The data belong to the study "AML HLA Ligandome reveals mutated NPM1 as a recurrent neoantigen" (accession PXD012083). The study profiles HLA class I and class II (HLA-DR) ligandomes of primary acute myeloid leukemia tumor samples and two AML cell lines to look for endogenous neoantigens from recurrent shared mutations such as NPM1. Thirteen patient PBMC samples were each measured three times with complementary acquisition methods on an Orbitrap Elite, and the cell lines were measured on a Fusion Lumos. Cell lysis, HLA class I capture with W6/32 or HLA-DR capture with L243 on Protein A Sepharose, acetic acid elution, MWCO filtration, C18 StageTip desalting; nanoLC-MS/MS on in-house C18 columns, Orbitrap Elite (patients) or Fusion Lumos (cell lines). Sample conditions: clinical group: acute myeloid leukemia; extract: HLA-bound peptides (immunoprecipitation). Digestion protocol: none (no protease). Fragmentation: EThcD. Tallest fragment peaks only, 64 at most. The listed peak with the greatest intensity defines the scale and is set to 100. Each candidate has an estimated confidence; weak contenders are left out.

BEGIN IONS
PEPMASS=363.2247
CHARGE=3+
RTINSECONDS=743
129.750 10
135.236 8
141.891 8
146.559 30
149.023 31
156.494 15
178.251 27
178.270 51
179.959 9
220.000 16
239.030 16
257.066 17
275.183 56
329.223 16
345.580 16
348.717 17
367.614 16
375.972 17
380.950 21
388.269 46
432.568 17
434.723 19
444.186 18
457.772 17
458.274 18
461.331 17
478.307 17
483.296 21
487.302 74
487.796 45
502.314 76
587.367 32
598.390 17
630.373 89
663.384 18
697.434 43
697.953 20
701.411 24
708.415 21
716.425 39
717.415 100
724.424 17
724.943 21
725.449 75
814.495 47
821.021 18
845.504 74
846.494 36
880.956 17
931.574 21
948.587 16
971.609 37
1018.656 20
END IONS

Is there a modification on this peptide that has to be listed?
No, there is none to report.

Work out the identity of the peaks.
z5: 587.367
z6: 701.411
z7: 814.495
c2: 275.183
c3: 388.269
c4: 502.314
c5: 630.373
c7: 845.504
c8^2: 487.302
z8+1: 971.609

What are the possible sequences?
#1 TRLNQSKKL [0.99]